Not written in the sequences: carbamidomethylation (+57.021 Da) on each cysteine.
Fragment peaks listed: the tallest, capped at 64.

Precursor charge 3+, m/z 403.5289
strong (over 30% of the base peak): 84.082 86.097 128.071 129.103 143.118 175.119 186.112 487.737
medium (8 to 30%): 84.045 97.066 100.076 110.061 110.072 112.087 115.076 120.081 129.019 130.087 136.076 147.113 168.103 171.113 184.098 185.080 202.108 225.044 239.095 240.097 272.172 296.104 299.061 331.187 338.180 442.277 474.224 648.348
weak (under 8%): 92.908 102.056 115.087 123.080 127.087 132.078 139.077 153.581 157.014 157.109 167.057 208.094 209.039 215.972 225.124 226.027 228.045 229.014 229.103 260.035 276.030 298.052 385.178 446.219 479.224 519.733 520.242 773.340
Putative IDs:
1) GIM[+15.9949]TDQESRR (90%)
Formula: C46H81N17O19S; Theoretical neutral mass: 1207.5615 Da; Matched intensity: 33%; Cleavages seen: 4 of 9; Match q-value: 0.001; Precursor neutral mass: 1207.565 Da; Residues the ladder does not order: G1-I2, T4-D5, Q6-R9
What each peak is: 84.045 -> imm. E-H2O; 86.097 -> imm. L/I; 102.056 -> imm. E; 112.087 -> imm. R-NH3; 143.118 -> a2; 157.109 -> y1-H2O; 171.113 -> b2; 175.119 -> y1; 338.180 -> y5++; 446.219 -> y7++; 487.737 -> y8-CH4SO++; 519.733 -> y8++

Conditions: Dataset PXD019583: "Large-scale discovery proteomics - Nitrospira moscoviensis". This sample is of Nitrospira moscoviensis origin. Peptides were generated by digestion with trypsin. Analysis was carried out on Q Exactive.